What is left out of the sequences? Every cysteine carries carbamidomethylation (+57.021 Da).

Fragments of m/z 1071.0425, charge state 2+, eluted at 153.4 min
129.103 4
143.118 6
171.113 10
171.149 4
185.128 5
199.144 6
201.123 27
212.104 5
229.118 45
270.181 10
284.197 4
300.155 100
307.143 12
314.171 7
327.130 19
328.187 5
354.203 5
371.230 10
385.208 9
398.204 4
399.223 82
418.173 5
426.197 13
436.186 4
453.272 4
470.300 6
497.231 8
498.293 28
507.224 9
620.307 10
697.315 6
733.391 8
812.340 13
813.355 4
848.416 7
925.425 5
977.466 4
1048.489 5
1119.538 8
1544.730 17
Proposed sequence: DIAVVVPNDVAAEDILAECK
Chance of being right: 99%
PTMs: only the fixed ones
Elemental formula: C92H153N23O33S
Theoretical neutral mass: 2140.0722 Da
Error: -0.8 ppm
Explained intensity: 88%
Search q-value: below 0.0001
Species: Proteus mirabilis
Peak identities:
m/z 307.143: y2 +CK
m/z 436.186: y3 +E
m/z 507.224: y4 +A
m/z 620.307: y5 +L
m/z 733.391: y6 +I
m/z 848.416: y7 +D
m/z 977.466: y8 +E
m/z 1048.489: y9 +A
m/z 1119.538: y10 +A
m/z 1544.730: y14
m/z 229.118: b2 +DI
m/z 300.155: b3 +A
m/z 399.223: b4 +V
m/z 498.293: b5 +V
m/z 129.103: y1-H2O
m/z 418.173: y3-H2O
m/z 201.123: a2
m/z 371.230: a4
m/z 470.300: a5
m/z 143.118: internal AV-CO
m/z 171.113: internal AV
m/z 171.149: internal VV-CO
m/z 185.128: internal IA
m/z 199.144: internal VV
m/z 212.104: internal PN
m/z 270.181: internal AVV
m/z 284.197: internal IAV
m/z 314.171: internal LAE
m/z 327.130: internal PND
m/z 426.197: internal VPND

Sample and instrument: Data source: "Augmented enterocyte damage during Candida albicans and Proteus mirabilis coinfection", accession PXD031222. Organisms in this study: Candida albicans and Proteus mirabilis HI4320. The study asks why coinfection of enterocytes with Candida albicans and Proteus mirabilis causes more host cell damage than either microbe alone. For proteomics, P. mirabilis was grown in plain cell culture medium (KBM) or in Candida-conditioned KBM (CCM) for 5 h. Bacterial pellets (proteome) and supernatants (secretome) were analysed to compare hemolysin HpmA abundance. Recorded for this sample: strain: HI4320; medium: KBM cell culture medium; treatment: none (unconditioned medium); time: 5 h. For digestion, trypsin was used. MS/MS acquired on Q Exactive HF.